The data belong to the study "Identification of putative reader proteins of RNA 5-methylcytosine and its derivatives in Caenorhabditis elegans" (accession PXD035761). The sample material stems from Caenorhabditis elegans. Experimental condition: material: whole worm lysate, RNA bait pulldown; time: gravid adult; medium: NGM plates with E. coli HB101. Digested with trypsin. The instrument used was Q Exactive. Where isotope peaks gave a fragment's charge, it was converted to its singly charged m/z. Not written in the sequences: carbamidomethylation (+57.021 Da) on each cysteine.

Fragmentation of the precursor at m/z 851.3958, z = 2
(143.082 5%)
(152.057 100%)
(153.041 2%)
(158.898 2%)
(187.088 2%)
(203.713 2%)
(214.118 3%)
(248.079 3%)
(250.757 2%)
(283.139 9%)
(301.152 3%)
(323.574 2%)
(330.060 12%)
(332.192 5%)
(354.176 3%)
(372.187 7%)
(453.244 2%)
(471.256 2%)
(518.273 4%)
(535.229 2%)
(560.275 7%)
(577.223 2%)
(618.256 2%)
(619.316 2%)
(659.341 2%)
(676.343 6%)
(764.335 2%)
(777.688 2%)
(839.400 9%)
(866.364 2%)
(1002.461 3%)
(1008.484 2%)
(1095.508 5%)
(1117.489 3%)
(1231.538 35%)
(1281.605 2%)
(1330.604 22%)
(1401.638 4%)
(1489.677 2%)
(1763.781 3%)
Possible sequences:
* AAASAVNDYYGTWGQK 0.99
Mods: none; Theoretical neutral mass: 1700.7794 Da; Precursor error: -1.4 ppm; Protein match: C3H1-type domain-containing protein (CELE_Y53G8AR.9, Q9N3F7); Position in protein: 296-311; Species: Caenorhabditis elegans; Precursor neutral mass: 1700.777 Da; Cleavage: one end was not made by the enzyme
Annotated peaks:
- 143.082: b2
- 214.118: b3
- 283.139: b4-H2O
- 301.152: b4
- 332.192: y3
- 354.176: b5-H2O
- 372.187: b5
- 453.244: b6-H2O
- 471.256: b6
- 518.273: y4
- 619.316: y5
- 676.343: y6
- 839.400: y7
- 1002.461: y8
- 1117.489: y9
- 1231.538: y10
- 1330.604: y11
- 1401.638: y12